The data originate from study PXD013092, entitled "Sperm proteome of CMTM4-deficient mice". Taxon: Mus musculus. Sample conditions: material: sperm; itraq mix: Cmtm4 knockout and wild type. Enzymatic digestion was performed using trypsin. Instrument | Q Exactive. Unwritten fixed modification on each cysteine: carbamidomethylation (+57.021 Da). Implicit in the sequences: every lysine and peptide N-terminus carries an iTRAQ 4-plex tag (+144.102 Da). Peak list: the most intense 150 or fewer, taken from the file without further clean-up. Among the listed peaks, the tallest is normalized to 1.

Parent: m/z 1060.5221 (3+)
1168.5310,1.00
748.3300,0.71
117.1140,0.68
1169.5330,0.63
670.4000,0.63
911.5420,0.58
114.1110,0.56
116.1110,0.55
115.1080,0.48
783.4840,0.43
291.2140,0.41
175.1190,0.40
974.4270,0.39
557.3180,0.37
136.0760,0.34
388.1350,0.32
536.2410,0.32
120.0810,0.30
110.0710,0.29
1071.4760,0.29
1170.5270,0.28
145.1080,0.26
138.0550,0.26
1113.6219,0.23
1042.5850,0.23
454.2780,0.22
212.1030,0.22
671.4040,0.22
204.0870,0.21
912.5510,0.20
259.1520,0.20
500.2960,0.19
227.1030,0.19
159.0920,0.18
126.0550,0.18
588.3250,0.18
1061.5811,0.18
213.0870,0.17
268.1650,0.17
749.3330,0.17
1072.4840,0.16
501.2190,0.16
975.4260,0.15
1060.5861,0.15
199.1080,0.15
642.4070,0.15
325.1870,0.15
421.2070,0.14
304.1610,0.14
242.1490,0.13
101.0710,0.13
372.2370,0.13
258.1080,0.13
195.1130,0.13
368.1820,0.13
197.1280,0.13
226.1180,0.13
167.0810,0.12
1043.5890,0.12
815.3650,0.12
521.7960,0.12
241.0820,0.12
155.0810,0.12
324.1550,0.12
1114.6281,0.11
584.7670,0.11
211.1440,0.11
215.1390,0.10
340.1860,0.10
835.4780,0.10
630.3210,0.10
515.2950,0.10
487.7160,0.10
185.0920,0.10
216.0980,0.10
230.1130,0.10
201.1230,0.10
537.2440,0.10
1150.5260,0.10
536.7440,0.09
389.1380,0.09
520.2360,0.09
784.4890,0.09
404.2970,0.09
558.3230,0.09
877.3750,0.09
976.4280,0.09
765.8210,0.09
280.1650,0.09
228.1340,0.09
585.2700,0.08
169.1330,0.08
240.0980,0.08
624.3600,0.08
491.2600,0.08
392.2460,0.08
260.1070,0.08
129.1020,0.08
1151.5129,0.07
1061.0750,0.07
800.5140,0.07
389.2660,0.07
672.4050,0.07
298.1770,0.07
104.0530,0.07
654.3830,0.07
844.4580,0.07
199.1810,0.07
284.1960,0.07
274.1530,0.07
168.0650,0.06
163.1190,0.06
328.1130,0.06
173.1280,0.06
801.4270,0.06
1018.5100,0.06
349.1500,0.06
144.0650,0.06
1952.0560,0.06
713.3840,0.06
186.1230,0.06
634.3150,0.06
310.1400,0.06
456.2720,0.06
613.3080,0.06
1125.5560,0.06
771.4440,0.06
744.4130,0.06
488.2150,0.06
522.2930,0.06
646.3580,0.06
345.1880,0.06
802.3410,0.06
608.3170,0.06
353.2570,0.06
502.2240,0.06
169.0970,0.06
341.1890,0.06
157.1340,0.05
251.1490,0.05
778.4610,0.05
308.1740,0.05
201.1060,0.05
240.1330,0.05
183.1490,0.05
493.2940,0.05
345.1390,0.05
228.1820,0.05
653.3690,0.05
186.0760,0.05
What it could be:
1. NLQGLLQMAITAGSQEPDPPPEPMSEER, probability 99%
PTMs: only the fixed ones
Theoretical neutral mass: 3178.5396 Da
Error: +1.5 ppm
Cleavages seen: 17 of 27
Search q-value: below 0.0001
Protein match: Hsp70-binding protein 1 (Hspbp1, Q99P31)
Residues: 42-69
Protein's organism: Mus musculus
Precursor neutral mass: 3178.544 Da
Order taken from the database: I10-D18, P23-M24, S25-E26
Explained peaks:
y1 175.1190
y2 304.1610
y4 520.2360
y6 748.3300
y7 877.3750
y8 974.4270
y8++ 487.7160
y9 1071.4760
y9++ 536.2410
y10 1168.5310
y10++ 584.7670
b1 259.1520
b2 372.2370
b3 500.2960
b4 557.3180
b5 670.4000
b6 783.4840
b7 911.5420
b8 1042.5850
b9 1113.6219
y4-H2O 502.2240
y10-H2O 1150.5260
y10-NH3 1151.5129
b5-NH3 653.3690
a5 642.4070
int PD-CO 185.0920
int PP 195.1130
int IT-H2O 197.1280
int EP-CO 199.1080
int TAG-H2O 212.1030
int PD 213.0870
int IT 215.1390
int SQ 216.0980
int EP 227.1030
int TAG 230.1130
int QE-H2O 240.0980
int LQ 242.1490
int QE 258.1080
int QM 260.1070
int GLL 284.1960
int PDP 310.1400
int PPE 324.1550
int SQE 345.1390
int PPPE 421.2070
imm. Q 101.0710
imm. M 104.0530
cleaved tag 145.1080
reporter ion 114.1110
reporter ion 115.1080
reporter ion 116.1110
reporter ion 117.1140
y8++ isotope 488.2150
y9++ isotope 536.7440
y9++ 2nd isotope 537.2440
b4 isotope 558.3230
y10++ isotope 585.2700
b5 isotope 671.4040
b5 2nd isotope 672.4050
y6 isotope 749.3330
b6 isotope 784.4890
b7 isotope 912.5510
y8 isotope 975.4260
y8 2nd isotope 976.4280
b8 isotope 1043.5890
y9 isotope 1072.4840
b9 isotope 1114.6281
y10 isotope 1169.5330
y10 2nd isotope 1170.5270